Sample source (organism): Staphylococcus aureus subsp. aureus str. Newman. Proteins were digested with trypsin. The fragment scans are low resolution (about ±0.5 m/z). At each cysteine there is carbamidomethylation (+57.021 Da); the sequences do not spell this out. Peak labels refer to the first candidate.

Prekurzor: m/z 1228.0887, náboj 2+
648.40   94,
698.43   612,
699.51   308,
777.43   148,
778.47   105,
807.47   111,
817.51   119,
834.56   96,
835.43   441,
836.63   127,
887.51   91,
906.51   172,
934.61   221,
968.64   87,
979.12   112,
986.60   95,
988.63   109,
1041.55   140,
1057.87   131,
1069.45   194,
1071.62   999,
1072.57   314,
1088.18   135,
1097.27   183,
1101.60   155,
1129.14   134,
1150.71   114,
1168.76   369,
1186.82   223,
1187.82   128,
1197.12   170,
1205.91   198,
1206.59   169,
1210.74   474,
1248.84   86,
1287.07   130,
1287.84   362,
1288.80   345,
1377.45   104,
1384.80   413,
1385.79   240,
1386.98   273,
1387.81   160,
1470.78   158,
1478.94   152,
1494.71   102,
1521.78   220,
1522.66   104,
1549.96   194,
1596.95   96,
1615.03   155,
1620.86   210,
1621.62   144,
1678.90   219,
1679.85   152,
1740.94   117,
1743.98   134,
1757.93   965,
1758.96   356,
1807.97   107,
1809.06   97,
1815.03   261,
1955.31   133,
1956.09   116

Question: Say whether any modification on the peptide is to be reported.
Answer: Yes. Modification(s): a heavy SILAC label on R20.

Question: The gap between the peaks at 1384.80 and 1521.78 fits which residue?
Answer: The match is histidine (H): gap 136.98, residue mass 137.06.

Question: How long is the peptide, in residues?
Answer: Peptide length = 20 residues.

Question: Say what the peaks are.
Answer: b5+ 648.40, y6+ 698.43, y6+ iso1 699.51, b6+ 777.43, y7-H2O+ 817.51, y7+ 835.43, y7+ iso1 836.63, b7+ 906.51, y8+ 934.61, a8+ 1041.55, b8+ 1069.45, y9+ 1071.62, y9+ iso1 1072.57, y18++ 1097.27, b9-H2O+ 1150.71, b9+ 1168.76, y10+ 1186.82, y10+ iso1 1187.82, y11+ 1287.84, y11+ iso1 1288.80, b11+ 1384.80, b11+ iso1 1385.79, y12+ 1386.98, y12+ iso1 1387.81, b12+ 1521.78, b12+ iso1 1522.66, y13+ 1549.96, b13+ 1620.86, y14+ 1678.90, y14+ iso1 1679.85, b14+ 1757.93, b14+ iso1 1758.96, y15+ 1807.97, y15+ iso1 1809.06

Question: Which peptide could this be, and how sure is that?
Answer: VYTHFEEYVTDHVHPMTALR(+10), probability 99%

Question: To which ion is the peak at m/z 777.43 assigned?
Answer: The identity of the m/z 777.43 peak is b6+: the first 6 residues (VYTHFE), charge 1+.

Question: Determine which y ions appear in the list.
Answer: y6, y7, y8, y9, y10, y11, y12, y13, y14, y15 and y18.

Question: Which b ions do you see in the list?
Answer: b5, b6, b7, b8, b9, b11, b12, b13 and b14.